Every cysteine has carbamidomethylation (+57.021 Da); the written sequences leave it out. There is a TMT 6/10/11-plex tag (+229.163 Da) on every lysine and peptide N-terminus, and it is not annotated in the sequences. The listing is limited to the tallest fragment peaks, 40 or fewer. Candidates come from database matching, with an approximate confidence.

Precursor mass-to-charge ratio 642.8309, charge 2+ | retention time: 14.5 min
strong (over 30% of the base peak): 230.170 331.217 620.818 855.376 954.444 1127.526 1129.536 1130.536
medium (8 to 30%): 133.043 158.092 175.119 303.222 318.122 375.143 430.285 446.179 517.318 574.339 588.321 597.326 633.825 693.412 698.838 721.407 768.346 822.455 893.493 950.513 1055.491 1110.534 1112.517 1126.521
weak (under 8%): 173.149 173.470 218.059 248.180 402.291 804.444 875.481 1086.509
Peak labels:
175.119 y1
768.346 y7
855.376 y8
954.444 y9
331.217 b1
430.285 b2
517.318 b3
574.339 b4
721.407 b5
822.455 b6
893.493 b7
950.513 b8
1110.534 b9
158.092 y1-NH3
318.122 y2-NH3
375.143 y3-NH3
446.179 y4-NH3
804.444 b6-H2O
875.481 b7-H2O
303.222 a1
402.291 a2
693.412 a5
633.825 precursor-H2O++
218.059 int(GC)
133.043 Imm-C(cam)
230.170 whole tag
Assignment: TVSGFTAGCR
Est. probability: 0.99
Modifications: only the fixed ones | Formula: C51[13C]4H90N15[15N]O17S | Calculated mass: 1283.6495 Da | Error: -1.8 ppm | Bond coverage: 9 of 9 | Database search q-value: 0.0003 | Measured neutral mass: 1283.647 Da | Residues the ladder does not order: none

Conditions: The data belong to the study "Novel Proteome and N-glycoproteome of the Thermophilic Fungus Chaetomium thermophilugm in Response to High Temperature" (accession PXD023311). Sample species: Thermochaetoides thermophila. Recorded for this sample: strain: CGMCC 3.17990; material: mycelium; medium: CCM medium; time: 3 days growth; temperature: 30, 50 and 55 °C mixed in one TMT set; fraction: 4. Digestion: trypsin. Measured on Q Exactive Plus (HCD).